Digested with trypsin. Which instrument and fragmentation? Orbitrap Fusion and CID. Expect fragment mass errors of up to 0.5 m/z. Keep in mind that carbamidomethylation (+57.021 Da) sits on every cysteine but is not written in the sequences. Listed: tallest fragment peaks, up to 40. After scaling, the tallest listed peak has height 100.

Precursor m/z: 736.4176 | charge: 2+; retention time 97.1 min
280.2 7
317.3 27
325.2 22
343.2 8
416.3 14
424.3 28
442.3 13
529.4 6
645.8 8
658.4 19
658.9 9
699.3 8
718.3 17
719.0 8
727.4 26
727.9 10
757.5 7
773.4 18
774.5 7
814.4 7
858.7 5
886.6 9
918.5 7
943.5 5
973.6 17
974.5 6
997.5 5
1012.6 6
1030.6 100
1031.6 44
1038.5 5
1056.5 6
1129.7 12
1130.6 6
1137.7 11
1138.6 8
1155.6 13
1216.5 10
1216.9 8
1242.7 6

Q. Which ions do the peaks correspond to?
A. y3+ (317.3), b4-H2O+ (325.2), b4+ (343.2), y4+ (416.3), b5-H2O+ (424.3), b5+ (442.3), y5+ (529.4), y13++ (658.9), precursor-H2O++ (727.4), y7+ (757.5), b9+ (814.4), y8+ (858.7), b10+ (943.5), y9+ (973.6), y9+ 13C (974.5), y10-H2O+ (1012.6), y10+ (1030.6), y10+ 13C (1031.6), b11-H2O+ (1038.5), b11+ (1056.5), y11+ (1129.7), y11+ 13C (1130.6), b12-H2O+ (1137.7), b12-H2O+ 13C (1138.6), b12+ (1155.6)

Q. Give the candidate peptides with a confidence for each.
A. GVVSVGDTVELVGLK
How sure: firm, 99%

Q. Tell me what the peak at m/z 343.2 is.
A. m/z 343.2 is b4+: the first 4 residues (GVVS), charge 1+.